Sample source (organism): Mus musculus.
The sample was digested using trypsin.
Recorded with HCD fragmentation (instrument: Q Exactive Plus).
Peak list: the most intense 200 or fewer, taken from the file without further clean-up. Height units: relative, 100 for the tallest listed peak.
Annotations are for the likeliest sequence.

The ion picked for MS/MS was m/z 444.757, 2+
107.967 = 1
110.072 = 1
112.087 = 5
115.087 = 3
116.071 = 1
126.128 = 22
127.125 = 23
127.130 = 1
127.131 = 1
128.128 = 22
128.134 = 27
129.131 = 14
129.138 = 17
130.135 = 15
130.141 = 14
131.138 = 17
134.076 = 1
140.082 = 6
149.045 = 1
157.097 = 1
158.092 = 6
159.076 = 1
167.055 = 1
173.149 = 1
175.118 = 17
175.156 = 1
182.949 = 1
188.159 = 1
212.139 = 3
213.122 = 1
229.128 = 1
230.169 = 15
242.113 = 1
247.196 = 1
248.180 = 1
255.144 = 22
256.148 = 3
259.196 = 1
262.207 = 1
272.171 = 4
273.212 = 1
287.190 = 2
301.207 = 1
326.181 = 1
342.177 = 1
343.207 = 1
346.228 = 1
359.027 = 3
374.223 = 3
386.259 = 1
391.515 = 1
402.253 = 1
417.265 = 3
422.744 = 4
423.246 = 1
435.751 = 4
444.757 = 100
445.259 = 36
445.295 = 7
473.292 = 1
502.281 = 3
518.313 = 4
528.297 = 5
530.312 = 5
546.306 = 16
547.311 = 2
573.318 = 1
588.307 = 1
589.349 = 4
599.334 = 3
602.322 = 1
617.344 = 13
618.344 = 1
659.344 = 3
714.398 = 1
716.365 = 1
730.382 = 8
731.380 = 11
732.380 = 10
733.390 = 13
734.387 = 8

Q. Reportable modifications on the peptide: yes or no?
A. Yes, report a TMT 6/10/11-plex tag on the N-terminus.

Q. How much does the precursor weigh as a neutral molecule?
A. Mass (neutral) 887.499 Da, computed as (m/z − 1.00728) × 2.

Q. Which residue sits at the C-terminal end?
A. Arginine, written R.

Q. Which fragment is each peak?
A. 112.087 R-NH3 immonium, 126.128 reporter, 127.125 reporter, 127.130 reporter, 127.131 reporter, 128.128 reporter, 128.134 reporter, 129.131 reporter, 129.138 reporter, 130.135 reporter, 130.141 reporter, 131.138 reporter, 158.092 y1-NH3, 159.076 int SA, 175.118 y1, 230.169 tag ion, 255.144 y2-NH3, 256.148 y2-NH3 M+1, 259.196 a1, 272.171 y2, 287.190 b1, 326.181 y3-NH3, 343.207 y3, 346.228 a2, 374.223 b2, 417.265 a3, 435.751 parent-H2O^2, 444.757 parent^2, 445.259 parent^2 M+1, 518.313 a4, 528.297 b4-H2O, 546.306 b4, 547.311 b4 M+1, 589.349 a5, 599.334 b5-H2O, 602.322 y6, 617.344 b5, 618.344 b5 M+1, 714.398 b6

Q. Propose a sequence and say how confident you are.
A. [TMT6plex]-GSATAPR (confidence 85%)

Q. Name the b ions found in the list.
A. b1, b2, b4, b5 and b6.

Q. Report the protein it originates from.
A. Transcriptional repressor p66 alpha (Gatad2a, Q8CHY6), residues 530 to 536.

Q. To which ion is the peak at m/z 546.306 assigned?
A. The ion at m/z 546.306 is b4, corresponding to the first 4 residues (GSAT), charge 1+.

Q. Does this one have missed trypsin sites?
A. None were missed.